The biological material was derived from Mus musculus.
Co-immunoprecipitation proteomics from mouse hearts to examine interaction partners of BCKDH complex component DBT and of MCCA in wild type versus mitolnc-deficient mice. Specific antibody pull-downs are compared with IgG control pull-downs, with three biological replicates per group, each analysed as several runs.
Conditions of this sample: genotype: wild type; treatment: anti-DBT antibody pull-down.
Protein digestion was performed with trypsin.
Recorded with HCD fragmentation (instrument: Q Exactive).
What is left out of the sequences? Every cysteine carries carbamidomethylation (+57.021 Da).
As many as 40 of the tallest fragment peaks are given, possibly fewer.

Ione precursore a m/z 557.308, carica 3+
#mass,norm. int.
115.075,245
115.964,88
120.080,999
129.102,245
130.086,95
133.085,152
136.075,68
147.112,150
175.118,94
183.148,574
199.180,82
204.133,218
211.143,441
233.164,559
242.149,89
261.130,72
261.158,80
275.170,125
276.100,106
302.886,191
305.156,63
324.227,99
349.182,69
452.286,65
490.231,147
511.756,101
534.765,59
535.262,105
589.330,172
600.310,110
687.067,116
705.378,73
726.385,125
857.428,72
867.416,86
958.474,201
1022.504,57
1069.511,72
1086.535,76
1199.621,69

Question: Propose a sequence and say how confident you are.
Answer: {"LFPLIQTMHSNLAGK": "very high"}

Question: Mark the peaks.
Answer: 147.112 y1 +K | 204.133 y2 +G | 275.170 y3 +A | 589.330 y6 +SNL | 726.385 y7 +H | 857.428 y8 +M | 958.474 y9 +T | 1086.535 y10 +Q | 1199.621 y11 +I | 600.310 y11^2+ | 705.378 y13^2+ +PL | 261.158 b2 +LF | 129.102 y1-H2O | 130.086 y1-NH3 | 1069.511 y10-NH3 | 534.765 y10-H2O^2+ | 535.262 y10-NH3^2+ | 233.164 a2 | 183.148 internal-PL-CO | 211.143 internal-PL | 242.149 internal-IQ | 324.227 internal-PLI | 452.286 internal-PLIQ | 120.080 F immonium